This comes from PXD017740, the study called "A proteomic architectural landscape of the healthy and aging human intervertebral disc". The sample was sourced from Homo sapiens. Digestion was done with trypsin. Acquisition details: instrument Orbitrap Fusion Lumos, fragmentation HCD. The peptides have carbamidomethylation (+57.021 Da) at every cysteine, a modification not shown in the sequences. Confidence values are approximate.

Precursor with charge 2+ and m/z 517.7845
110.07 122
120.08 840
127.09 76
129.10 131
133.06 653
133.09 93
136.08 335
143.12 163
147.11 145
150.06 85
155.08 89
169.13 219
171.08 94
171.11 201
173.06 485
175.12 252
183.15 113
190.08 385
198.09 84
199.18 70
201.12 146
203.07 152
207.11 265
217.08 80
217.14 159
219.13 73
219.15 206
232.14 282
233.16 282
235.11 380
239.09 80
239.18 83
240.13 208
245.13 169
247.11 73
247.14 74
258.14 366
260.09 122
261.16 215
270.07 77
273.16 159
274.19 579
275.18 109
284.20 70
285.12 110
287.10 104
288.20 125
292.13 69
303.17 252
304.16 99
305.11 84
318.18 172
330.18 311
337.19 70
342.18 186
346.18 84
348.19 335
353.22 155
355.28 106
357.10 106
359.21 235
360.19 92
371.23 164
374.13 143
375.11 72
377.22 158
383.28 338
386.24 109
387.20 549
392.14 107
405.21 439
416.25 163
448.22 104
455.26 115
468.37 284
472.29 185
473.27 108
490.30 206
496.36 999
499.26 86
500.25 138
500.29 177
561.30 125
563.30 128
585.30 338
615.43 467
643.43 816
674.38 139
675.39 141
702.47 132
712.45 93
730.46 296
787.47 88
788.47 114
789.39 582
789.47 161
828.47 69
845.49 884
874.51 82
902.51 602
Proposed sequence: RLLLFSDGN (confidence 0.99)
Molecular formula: C46H75N13O14
Calculated monoisotopic mass: 1033.5556 Da
Precursor mass error: -1.2 ppm
Intensity explained: 41%
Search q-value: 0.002
Protein: Collagen alpha-1(VI) chain (COL6A1, P12109)
Position in protein: 938-946
Neutral mass: 1033.554 Da
Residues whose order the peaks leave open: R1-L3
Explained peaks: 496.36 (b4), 845.49 (b7), 120.08 (Imm-F), 643.43 (b5), 133.06 (y1), 902.51 (b8), 173.06 (y2-NH3), 615.43 (a5), 190.08 (y2), 383.28 (b3), 348.19 (int(LFS)), 330.18 (int(LFS-H2O)), 730.46 (b6), 468.37 (a4), 374.13 (y4-H2O), 702.47 (a6), 260.09 (int(SDG)), 392.14 (y4), 355.28 (a3), 287.10 (y3-H2O), 712.45 (b6-H2O), 305.11 (y3), 874.51 (a8), 375.11 (y4-NH3), 828.47 (b7-NH3)